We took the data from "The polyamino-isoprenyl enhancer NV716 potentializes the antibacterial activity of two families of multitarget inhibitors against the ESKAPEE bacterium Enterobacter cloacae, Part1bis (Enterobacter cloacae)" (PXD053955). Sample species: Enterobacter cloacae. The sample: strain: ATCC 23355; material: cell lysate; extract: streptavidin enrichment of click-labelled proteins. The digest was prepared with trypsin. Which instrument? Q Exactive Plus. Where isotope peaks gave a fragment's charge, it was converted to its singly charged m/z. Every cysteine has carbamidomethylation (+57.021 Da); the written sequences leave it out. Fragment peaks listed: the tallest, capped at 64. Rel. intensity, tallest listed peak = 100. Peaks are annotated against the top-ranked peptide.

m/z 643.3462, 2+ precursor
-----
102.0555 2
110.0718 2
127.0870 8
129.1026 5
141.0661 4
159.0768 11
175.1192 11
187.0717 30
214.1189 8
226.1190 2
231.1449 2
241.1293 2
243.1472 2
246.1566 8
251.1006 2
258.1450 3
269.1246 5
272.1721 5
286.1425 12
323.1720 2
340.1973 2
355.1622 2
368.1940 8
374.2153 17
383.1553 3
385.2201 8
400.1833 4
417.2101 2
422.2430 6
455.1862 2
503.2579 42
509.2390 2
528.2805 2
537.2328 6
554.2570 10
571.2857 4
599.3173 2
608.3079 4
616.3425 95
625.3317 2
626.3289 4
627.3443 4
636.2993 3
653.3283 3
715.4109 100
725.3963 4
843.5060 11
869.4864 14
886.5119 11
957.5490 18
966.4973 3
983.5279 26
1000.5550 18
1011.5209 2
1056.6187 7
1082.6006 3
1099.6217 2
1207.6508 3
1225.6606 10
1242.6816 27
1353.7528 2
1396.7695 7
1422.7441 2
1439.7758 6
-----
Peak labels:
175.1192 y1 +R
246.1566 y2 +A
374.2153 y3 +Q
503.2579 y4 +E
616.3425 y5 +I
715.4109 y6 +V
886.5119 y7 +K(carb)
1000.5550 y8 +N
1099.6217 y9 +V
187.0717 b2 +GE
286.1425 b3 +V
400.1833 b4 +N
571.2857 b5 +K(carb)
599.3173 y5-NH3
869.4864 y7-NH3
983.5279 y8-NH3
1082.6006 y9-NH3
383.1553 b4-NH3
554.2570 b5-NH3
653.3283 b6-NH3
159.0768 a2
258.1450 a3
214.1189 int. VN
385.2201 int. VNK(carb)
102.0555 E immonium
Likeliest peptide: GEVNK(carb)VIEQAR 0.90
Mods: carbamylation on K5
Molecular formula: C53H92N18O19
Monoisotopic mass: 1284.6786 Da
Precursor mass error: -0.6 ppm
Explained intensity: 70%
Bonds covered: 9 of 10
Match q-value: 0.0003
Protein's organism: Enterobacter cloacae
Measured neutral mass: 1284.678 Da
Order taken from the database: G1-E2